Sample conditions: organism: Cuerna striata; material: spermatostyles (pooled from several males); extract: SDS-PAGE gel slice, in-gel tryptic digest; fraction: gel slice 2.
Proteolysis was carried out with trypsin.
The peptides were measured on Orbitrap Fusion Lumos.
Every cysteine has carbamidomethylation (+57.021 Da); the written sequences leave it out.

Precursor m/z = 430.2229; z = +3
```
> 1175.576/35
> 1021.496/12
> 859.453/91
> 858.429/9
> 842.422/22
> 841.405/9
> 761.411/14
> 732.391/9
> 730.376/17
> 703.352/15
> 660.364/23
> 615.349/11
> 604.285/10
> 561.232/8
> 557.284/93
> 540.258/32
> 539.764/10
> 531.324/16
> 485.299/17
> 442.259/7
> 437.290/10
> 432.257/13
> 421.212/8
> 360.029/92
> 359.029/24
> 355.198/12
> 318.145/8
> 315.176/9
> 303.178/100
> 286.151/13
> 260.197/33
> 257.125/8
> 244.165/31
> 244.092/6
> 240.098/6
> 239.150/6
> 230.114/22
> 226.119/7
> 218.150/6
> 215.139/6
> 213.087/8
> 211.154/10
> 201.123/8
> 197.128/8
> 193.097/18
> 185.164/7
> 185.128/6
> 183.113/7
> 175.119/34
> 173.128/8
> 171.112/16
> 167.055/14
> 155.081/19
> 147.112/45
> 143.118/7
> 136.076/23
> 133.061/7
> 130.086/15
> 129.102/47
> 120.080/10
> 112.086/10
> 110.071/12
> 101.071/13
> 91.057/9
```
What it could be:
  LPGYQDKDQPK (0.99)
Theoretical neutral mass: 1287.6459 Da
Error: +0.7 ppm
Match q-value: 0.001
Protein: Uncharacterized protein (g.31314, A0A1B6F7J5)
Location: 127-137
Order not fixed by the main ion series: K7-Q9
Assignments: 129.102 [y1-H2O], 147.112 [y1], 1175.576 [y10], 244.165 [y2], 136.076 [immonium Y], 730.376 [y6], 130.086 [y1-NH3], 101.071 [immonium Q], 355.198 [y3-NH3], 1021.496 [y8], 615.349 [y5], 539.764 [y9^2+], 858.429 [y7], 841.405 [y7-NH3], 421.212 [y7-NH3^2+]